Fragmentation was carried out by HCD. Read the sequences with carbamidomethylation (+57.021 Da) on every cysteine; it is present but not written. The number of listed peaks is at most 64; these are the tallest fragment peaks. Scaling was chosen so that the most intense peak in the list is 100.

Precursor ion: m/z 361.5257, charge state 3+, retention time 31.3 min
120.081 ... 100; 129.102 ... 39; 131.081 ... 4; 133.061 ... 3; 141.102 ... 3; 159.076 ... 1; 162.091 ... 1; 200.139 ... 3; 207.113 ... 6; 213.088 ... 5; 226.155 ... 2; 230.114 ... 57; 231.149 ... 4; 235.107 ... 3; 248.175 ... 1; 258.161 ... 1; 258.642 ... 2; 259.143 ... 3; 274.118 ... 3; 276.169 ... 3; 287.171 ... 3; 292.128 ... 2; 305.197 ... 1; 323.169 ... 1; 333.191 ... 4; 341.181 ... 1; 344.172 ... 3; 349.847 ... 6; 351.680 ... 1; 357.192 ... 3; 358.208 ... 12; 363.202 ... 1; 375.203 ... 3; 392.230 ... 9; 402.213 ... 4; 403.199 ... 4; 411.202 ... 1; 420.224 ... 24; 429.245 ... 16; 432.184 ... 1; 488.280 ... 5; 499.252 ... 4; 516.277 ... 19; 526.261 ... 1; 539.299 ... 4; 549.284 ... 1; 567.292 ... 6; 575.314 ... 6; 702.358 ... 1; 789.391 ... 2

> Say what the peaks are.
133.06 y(1), 230.11 y(2), 358.21 y(3), 429.25 y(4), 516.28 y(5), 258.64 y(5)²⁺, 276.17 b(2), 363.20 b(3), 420.22 b(4), 567.29 b(5), 213.09 y(2)-NH3, 341.18 y(3)-NH3, 499.25 y(5)-NH3, 323.17 y(6)-H2O²⁺, 702.36 y(7)-H2O, 351.68 y(7)-H2O²⁺, 789.39 y(8)-H2O, 258.16 b(2)-H2O, 259.14 b(2)-NH3, 402.21 b(4)-H2O, 403.20 b(4)-NH3, 549.28 b(5)-H2O, 248.18 a(2), 392.23 a(4), 539.30 a(5), 131.08 int. SA-CO, 159.08 int. SA, 200.14 int. AK, 207.11 int. FS-CO, 226.16 int. KP, 235.11 int. FS, 274.12 int. FSG-H2O, 287.17 int. SAK, 292.13 int. FSG, 120.08 imm(F)

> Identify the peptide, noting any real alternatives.
KFSGFSAKPN
Reliability: firm
Other contenders: none

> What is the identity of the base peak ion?
At m/z 120.081: imm(F), corresponding to the immonium ion of phenylalanine.

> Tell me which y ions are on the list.
y1, y2, y3, y4 and y5.

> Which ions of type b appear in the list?
b2, b3, b4 and b5.